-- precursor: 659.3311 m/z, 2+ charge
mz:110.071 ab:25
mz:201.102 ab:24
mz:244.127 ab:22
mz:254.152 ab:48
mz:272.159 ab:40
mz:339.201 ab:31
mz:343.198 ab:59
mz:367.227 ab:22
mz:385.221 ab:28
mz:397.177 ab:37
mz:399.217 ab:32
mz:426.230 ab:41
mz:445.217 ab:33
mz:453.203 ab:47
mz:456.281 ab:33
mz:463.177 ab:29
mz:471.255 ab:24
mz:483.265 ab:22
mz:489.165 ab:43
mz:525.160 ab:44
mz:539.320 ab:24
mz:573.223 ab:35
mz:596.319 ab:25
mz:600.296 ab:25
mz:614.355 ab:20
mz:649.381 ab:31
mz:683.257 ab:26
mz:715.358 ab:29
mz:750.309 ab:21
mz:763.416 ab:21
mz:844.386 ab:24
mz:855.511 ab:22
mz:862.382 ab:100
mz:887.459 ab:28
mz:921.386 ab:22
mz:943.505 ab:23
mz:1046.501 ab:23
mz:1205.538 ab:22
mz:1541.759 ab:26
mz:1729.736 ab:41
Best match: ASLAITGLQAEDE
Conf.: fairly high
Chemical formula: C55H92N14O23 | Precursor mass error: +1.3 ppm | Bond coverage: 4 of 12 | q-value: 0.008 | Protein: Immunoglobulin lambda variable 1-40 (IGLV1-40, P01703) | Residues: 92-104 | Protein's organism: Homo sapiens
Peak identities: 862.382 (y8) | 343.198 (b4) | 254.152 (b3-H2O) | 272.159 (b3) | 573.223 (y5-H2O) | 456.281 (b5) | 539.320 (b6-H2O) | 1046.501 (y10) | 614.355 (b7)

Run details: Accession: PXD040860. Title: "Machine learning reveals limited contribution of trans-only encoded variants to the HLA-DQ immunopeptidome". Species: Homo sapiens. Sample details: run type: fraction series; strain: IHW09023; material: HLA-homozygous B lymphoblastoid cells; medium: RPMI with 15% fetal bovine serum and sodium pyruvate; extract: HLA-DQ-bound peptides (SPVL3 antibody affinity eluate); fraction: RP-HPLC fraction 21. Enzyme field: none; sample not digested. Instrument | TripleTOF 5600.